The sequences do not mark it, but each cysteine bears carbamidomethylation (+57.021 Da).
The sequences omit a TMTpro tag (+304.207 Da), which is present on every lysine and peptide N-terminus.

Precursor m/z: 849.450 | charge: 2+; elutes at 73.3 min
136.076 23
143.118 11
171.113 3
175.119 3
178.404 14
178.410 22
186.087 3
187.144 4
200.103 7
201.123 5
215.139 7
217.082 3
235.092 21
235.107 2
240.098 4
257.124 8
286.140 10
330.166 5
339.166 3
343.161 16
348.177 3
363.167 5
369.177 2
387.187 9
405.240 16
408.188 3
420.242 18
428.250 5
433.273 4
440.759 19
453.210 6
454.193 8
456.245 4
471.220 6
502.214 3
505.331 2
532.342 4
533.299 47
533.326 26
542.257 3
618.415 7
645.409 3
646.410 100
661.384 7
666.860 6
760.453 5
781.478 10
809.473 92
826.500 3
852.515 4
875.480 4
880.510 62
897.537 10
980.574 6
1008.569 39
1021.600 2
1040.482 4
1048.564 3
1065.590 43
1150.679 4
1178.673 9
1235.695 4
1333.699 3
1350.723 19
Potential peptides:
- DLLYAQGLGDITD 99%
Theoretical neutral mass: 1696.8844 Da | Bonds covered: 11 of 12 | Protein: Kinesin-like protein KIF1A (KIF1A, Q12756) | Protein's organism: Homo sapiens | Precursor neutral mass: 1696.885 Da | Peptide ends: one end was not made by the enzyme
Peak labels: 235.09 = y2 | 348.18 = y3 | 420.24 = b1 | 533.33 = b2 | 646.41 = b3 | 809.47 = b4 | 880.51 = b5 | 1008.57 = b6 | 1065.59 = b7 | 1178.67 = b8 | 1235.70 = b9 | 1350.72 = b10 | 217.08 = y2-H2O | 330.17 = y3-H2O | 502.21 = y5-H2O | 1048.56 = b7-NH3 | 1333.70 = b10-NH3 | 505.33 = a2 | 618.42 = a3 | 781.48 = a4 | 852.52 = a5 | 980.57 = a6 | 1150.68 = a8 | 143.12 = int(GL-CO) | 171.11 = int(GL) | 186.09 = int(QG) | 187.14 = int(IT-CO) | 200.10 = int(AQ) | 215.14 = int(IT) | 235.11 = int(YA) | 257.12 = int(AQG) | 286.14 = int(LGD) | 343.16 = int(GLGD) | 363.17 = int(YAQ) | 387.19 = int(GDIT) | 136.08 = imm Y

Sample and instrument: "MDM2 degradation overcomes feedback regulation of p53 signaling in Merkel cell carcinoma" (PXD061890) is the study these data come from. Biological source: Homo sapiens. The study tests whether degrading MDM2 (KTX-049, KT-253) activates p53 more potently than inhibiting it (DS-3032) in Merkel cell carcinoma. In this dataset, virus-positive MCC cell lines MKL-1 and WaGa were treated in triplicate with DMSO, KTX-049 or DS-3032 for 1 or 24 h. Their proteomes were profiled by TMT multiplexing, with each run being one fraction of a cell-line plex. Cells lysed in 8 M urea/EPPS, reduced (TCEP), alkylated (iodoacetamide), methanol-chloroform precipitated, trypsin digested, TMT labelled and fractionated; analysed on Orbitrap Fusion Lumos. Peptides were produced with trypsin as the protease. Mass spectrometer Orbitrap Fusion Lumos, fragmentation HCD.